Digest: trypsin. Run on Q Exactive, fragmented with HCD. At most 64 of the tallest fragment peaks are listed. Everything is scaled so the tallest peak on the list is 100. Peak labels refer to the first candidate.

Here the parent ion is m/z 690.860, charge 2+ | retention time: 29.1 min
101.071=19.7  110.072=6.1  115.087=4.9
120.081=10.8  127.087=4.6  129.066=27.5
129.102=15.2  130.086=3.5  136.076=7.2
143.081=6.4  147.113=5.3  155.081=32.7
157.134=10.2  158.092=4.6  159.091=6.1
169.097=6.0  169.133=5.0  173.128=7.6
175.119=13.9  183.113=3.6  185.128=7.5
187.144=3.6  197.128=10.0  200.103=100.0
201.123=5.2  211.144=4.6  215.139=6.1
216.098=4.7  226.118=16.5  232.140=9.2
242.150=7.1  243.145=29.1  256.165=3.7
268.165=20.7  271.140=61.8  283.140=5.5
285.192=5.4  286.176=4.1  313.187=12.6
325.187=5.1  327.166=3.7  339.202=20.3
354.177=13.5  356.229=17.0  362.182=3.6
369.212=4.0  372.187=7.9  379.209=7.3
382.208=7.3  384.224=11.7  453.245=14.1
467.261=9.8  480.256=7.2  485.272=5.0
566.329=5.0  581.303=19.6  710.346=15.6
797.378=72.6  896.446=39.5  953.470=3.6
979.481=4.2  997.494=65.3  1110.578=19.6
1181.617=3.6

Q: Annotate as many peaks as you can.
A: 101.071 (a2); 115.087 (int. AA-28); 120.081 (imm. F); 129.066 (b2); 143.081 (int. AA); 157.134 (int. AL-28); 158.092 (y1-17); 173.128 (int. TV-28); 175.119 (y1); 183.113 (int. TV-18); 185.128 (int. AL); 187.144 (int. LT-28); 197.128 (int. LT-18); 200.103 (b3); 201.123 (int. TV); 215.139 (int. LT); 232.140 (y2); 243.145 (a4); 256.165 (int. AAL); 268.165 (int. ALT-18); 271.140 (b4); 286.176 (int. ALT); 356.229 (a5); 362.182 (y3-17); 379.209 (y3); 384.224 (b5); 467.261 (b6-18); 480.256 (y4); 485.272 (b6); 566.329 (b7-18); 581.303 (y5); 710.346 (y6); 797.378 (y7); 896.446 (y8); 979.481 (y9-18); 997.494 (y9); 1110.578 (y10); 1181.617 (y11)

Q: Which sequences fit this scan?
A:
1. GAAALTVSETTFGR (0.99)

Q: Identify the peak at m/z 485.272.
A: m/z 485.272, ion b6, the first 6 residues (GAAALT), charge 1+.

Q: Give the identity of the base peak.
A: The signal at m/z 200.103 is annotated b3: the first 3 residues (GAA), charge 1+.

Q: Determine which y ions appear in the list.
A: y1, y2, y3, y4, y5, y6, y7, y8, y9, y10 and y11.